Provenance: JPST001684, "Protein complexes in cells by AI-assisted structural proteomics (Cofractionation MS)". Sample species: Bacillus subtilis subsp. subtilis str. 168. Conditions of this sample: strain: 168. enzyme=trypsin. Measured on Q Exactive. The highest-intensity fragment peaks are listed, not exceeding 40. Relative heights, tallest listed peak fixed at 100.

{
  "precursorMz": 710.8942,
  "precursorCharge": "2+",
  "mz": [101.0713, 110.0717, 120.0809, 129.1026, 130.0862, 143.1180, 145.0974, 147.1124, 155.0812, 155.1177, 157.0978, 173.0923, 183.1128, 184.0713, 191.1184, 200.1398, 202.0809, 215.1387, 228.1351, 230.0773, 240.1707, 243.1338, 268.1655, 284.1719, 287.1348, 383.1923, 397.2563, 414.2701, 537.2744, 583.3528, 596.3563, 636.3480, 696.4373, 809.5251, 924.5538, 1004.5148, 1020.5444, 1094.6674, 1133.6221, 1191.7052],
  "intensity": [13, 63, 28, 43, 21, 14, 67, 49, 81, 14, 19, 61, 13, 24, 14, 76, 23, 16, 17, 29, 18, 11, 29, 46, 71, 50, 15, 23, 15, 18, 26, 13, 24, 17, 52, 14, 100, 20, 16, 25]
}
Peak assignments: y1 (147.11) | y2 (284.17) | y3 (397.26) | y5 (583.35) | y6 (696.44) | y7 (809.53) | y8 (924.55) | y10 (1094.67) | y11 (1191.71) | y11^2+ (596.36) | b2 (230.08) | y1-18 (129.10) | y1-17 (130.09) | a2 (202.08) | int(PGI) (268.17) | int(DPGI) (383.19) | imm(H) (110.07)
Match: NDPGIDILSVIHK (confidence 99%)
PTMs: none
Elemental formula: C63H105N17O20
Monoisotopic mass: 1419.7722 Da
Precursor error: +1.2 ppm
Cleavages seen: 9 of 12
Neutral mass: 1419.774 Da